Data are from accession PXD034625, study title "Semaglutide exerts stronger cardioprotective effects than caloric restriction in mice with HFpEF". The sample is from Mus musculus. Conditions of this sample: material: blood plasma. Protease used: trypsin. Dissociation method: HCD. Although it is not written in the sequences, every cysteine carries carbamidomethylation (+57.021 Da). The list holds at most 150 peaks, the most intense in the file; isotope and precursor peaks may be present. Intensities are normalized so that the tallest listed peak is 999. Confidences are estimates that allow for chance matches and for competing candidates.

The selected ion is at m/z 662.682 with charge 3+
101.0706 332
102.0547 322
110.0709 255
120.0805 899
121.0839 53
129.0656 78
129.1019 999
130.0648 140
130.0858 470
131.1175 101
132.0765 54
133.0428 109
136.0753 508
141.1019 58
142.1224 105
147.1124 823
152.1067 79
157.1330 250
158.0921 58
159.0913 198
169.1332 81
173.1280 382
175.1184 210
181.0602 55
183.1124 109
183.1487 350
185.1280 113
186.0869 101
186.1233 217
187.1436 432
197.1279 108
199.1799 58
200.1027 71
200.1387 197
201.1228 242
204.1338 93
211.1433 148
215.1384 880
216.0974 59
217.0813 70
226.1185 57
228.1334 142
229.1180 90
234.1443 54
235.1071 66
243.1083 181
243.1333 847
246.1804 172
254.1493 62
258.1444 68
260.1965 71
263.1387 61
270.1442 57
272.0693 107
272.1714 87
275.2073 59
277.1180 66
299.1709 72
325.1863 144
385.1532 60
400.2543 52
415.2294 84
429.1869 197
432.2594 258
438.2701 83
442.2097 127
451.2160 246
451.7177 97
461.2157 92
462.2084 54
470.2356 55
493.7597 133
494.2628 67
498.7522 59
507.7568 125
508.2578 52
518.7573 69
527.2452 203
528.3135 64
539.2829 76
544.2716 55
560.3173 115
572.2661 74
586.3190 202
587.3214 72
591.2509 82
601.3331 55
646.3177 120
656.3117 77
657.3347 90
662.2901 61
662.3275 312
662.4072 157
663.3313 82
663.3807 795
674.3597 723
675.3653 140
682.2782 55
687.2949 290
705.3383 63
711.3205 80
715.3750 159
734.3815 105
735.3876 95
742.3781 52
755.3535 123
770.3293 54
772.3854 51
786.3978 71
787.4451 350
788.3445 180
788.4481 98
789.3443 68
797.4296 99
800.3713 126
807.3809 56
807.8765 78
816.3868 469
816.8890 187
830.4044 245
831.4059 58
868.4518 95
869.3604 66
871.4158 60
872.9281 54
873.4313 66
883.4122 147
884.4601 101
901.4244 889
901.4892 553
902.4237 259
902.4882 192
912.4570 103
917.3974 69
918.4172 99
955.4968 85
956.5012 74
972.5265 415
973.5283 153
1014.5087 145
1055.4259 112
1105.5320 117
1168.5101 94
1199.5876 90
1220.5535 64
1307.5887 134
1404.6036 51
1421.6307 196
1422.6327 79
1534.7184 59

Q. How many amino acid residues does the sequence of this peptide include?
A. A total of 17 residues.

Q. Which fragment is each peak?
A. 147.1124 -> y1 +K; 246.1804 -> y2 +V; 432.2594 -> y3 +W; 560.3173 -> y4 +Q; 674.3597 -> y5 +N; 787.4451 -> y6 +I; 901.4892 -> y7 +N; 972.5265 -> y8 +A; 215.1384 -> b2 +LT; 400.2543 -> b4 +GK; 528.3135 -> b5 +Q; 786.3978 -> b7 +EE; 901.4244 -> b8 +D; 451.2160 -> b8++; 1014.5087 -> b9 +L; 507.7568 -> b9++; 1199.5876 -> b11 +AN; 129.1019 -> y1-H2O; 130.0858 -> y1-NH3; 415.2294 -> y3-NH3; 657.3347 -> y5-NH3; 884.4601 -> y7-NH3; 955.4968 -> y8-NH3; 197.1279 -> b2-H2O; 254.1493 -> b3-H2O; 883.4122 -> b8-H2O; 442.2097 -> b8-H2O++; 498.7522 -> b9-H2O++; 187.1436 -> a2; 873.4313 -> a8; 299.1709 -> int. LAN; 429.1869 -> int. NQW; 470.2356 -> int. NINQ; 101.0706 -> imm. Q; 102.0547 -> imm. E; 159.0913 -> imm. W; 451.7177 -> b8++ iso1; 508.2578 -> b9++ iso1; 675.3653 -> y5 iso1; 788.4481 -> y6 iso1; 902.4237 -> b8 iso1; 902.4882 -> y7 iso1; 956.5012 -> y8-NH3 iso1; 973.5283 -> y8 iso1

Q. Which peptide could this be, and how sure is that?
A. {"LTGKQEEDLANINQWVK": "near certain, 99%"}

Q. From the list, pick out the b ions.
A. b2, b4, b5, b7, b8, b9 and b11.

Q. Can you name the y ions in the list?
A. y1, y2, y3, y4, y5, y6, y7 and y8.

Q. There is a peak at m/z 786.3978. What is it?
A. m/z 786.3978 is b7: the first 7 residues (LTGKQEE), charge 1+.